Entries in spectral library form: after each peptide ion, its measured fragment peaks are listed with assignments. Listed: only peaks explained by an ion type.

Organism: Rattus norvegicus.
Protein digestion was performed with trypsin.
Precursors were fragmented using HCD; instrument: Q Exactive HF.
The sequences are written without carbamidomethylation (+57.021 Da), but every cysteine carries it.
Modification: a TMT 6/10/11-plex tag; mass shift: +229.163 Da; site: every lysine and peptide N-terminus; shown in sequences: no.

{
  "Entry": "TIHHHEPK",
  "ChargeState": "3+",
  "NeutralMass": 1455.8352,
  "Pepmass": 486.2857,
  "masses": [110.072, 230.171, 376.276, 428.243, 444.304, 473.329, 492.763, 581.365, 602.373, 718.424],
  "heights": [1.000, 0.291, 0.149, 0.082, 0.088, 0.640, 0.073, 0.213, 0.100, 0.153],
  "label": ["imm(H)", "tag ion", "y(1)", "b(5)^2+", "b(2)", "y(2)", "b(6)^2+", "b(3)", "y(3)", "b(4)"]
}
Posterior probability: 0.99

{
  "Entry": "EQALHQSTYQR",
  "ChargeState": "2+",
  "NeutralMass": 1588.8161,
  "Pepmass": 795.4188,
  "masses": [110.072, 112.087, 175.119, 331.219, 359.216, 487.275, 558.315, 654.316, 671.397, 782.396, 786.413, 786.909, 808.459, 919.449, 1032.536, 1103.565, 1231.636],
  "heights": [0.134, 0.146, 1.000, 0.152, 0.502, 0.333, 0.387, 0.142, 0.325, 0.146, 0.199, 0.405, 0.254, 0.373, 0.147, 0.153, 0.232],
  "label": ["imm(H)", "imm(R-NH3)", "y(1)", "a(1)", "b(1)", "b(2)", "b(3)", "y(5)", "b(4)", "y(6)", "parent-H2O^2+", "parent-NH3^2+", "b(5)", "y(7)", "y(8)", "y(9)", "y(10)"]
}
Posterior probability: 0.99

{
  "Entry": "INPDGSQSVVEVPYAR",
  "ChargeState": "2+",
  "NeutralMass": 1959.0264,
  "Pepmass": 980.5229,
  "masses": [175.119, 230.171, 261.123, 315.260, 332.164, 343.255, 429.304, 457.298, 489.248, 506.272, 554.354, 605.341, 669.379, 726.397, 734.380, 752.380, 813.433, 833.453, 941.499, 971.521, 972.014, 1010.518, 1019.557, 1028.522, 1127.594, 1147.617, 1226.672, 1291.669, 1355.704, 1406.697, 1454.777, 1503.747, 1600.776, 1617.789, 1618.789],
  "heights": [0.314, 0.694, 0.041, 0.397, 0.046, 0.791, 0.097, 1.000, 0.264, 0.556, 0.065, 0.560, 0.855, 0.058, 0.135, 0.045, 0.050, 0.128, 0.075, 0.144, 0.434, 0.052, 0.102, 0.079, 0.120, 0.063, 0.097, 0.594, 0.290, 0.055, 0.262, 0.501, 0.063, 0.321, 0.353],
  "label": ["y(1)", "tag ion", "internal PY", "a(1)", "internal PYA", "b(1)", "a(2)", "b(2)", "y(4)-NH3", "y(4)", "b(3)", "y(5)", "b(4)", "b(5)", "y(6)", "y(14)^2+", "b(6)", "y(7)", "b(7)", "parent-H2O^2+", "parent-NH3^2+", "b(8)-H2O", "y(9)", "b(8)", "b(9)", "y(10)", "b(10)", "y(12)", "b(11)", "y(13)", "b(12)", "y(14)", "y(15)-NH3", "y(15)", "y(15) isotope"]
}
Posterior probability: 0.99

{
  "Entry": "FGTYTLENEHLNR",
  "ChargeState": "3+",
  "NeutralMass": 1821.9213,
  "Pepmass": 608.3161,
  "masses": [102.056, 110.072, 112.088, 136.076, 175.119, 230.171, 270.157, 272.135, 289.162, 325.675, 377.237, 391.703, 402.248, 434.260, 447.218, 456.221, 517.300, 535.309, 539.303, 602.645, 650.336, 668.351, 670.378, 680.364, 698.373, 765.369, 771.426, 781.408, 782.394, 799.420, 893.422, 911.433, 1024.524, 1041.548, 1125.562, 1284.636],
  "heights": [0.328, 0.496, 0.091, 0.726, 0.205, 0.352, 0.188, 0.108, 0.311, 0.084, 0.076, 0.173, 0.441, 0.177, 0.065, 0.067, 0.104, 0.709, 0.604, 0.097, 0.098, 0.285, 0.199, 0.074, 0.789, 0.110, 0.097, 0.471, 0.778, 1.000, 0.143, 0.681, 0.226, 0.165, 0.098, 0.167],
  "label": ["imm(E)", "imm(H)", "imm(R-NH3)", "imm(Y)", "y(1)", "tag ion", "y(4)^2+", "y(2)-NH3", "y(2)", "y(5)-H2O^2+", "b(1)", "y(6)^2+", "y(3)", "b(2)", "y(7)-H2O^2+", "y(7)^2+", "b(3)-H2O", "b(3)", "y(4)", "parent-NH3^3+", "y(5)-H2O", "y(5)", "a(4)", "b(4)-H2O", "b(4)", "y(6)-NH3", "a(5)", "b(5)-H2O", "y(6)", "b(5)", "y(7)-H2O", "y(7)", "y(8)", "b(7)", "y(9)", "b(9)"]
}
Posterior probability: 0.99

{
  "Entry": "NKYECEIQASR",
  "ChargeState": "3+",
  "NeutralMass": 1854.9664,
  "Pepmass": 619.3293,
  "masses": [101.071, 112.087, 158.093, 175.119, 230.170, 245.124, 333.189, 344.212, 351.239, 432.770, 461.245, 497.293, 574.337, 577.306, 613.322, 613.660, 641.831, 698.367, 703.372, 756.879, 762.399, 797.911, 841.421, 863.405, 992.446, 1155.501],
  "heights": [0.089, 0.200, 0.288, 0.863, 1.000, 0.182, 0.135, 0.206, 0.129, 0.130, 0.139, 0.391, 0.281, 0.152, 0.222, 0.283, 0.846, 0.322, 0.123, 0.137, 0.338, 0.152, 0.264, 0.320, 0.163, 0.163],
  "label": ["imm(Q)", "imm(R-NH3)", "y(1)-NH3", "y(1)", "tag ion", "y(2)-NH3", "y(3)", "b(1)", "b(2)^2+", "b(3)^2+", "y(4)", "b(4)^2+", "y(5)", "b(5)^2+", "parent-H2O^3+", "parent-NH3^3+", "b(6)^2+", "b(7)^2+", "y(6)", "y(10)^2+", "b(8)^2+", "b(9)^2+", "b(10)^2+", "y(7)", "y(8)", "y(9)"]
}
Posterior probability: 0.99